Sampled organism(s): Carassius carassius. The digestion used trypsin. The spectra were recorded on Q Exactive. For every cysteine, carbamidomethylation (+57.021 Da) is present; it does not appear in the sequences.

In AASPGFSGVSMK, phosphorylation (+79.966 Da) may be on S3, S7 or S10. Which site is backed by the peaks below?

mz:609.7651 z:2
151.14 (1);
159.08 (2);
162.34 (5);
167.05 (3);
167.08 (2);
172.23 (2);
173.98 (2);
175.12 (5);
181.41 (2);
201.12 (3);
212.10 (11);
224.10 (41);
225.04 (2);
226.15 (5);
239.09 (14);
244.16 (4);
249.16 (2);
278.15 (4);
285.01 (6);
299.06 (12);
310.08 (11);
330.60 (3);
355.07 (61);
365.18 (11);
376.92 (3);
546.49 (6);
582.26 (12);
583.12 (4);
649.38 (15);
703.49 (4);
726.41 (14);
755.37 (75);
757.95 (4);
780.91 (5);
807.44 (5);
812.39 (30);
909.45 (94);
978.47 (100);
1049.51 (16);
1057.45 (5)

S3 carries the modification: AAS[Phospho]PGFSGVSMK. Fits S3, not S7: y7+ at 755.37, y8+ at 812.39 and y9+ at 909.45. For y7+ at 755.37, y8+ at 812.39 and y9+ at 909.45, S3 gives a match and placement on S10 gives none.

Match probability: 99%
Labelled peaks: 278.15 = y2+, 365.18 = y3+, 755.37 = y7+, 812.39 = y8+, 909.45 = y9+, 310.08 = b3+, 978.47 = y10-H3PO4+, 1049.51 = y11-H3PO4+, 212.10 = b3-H3PO4+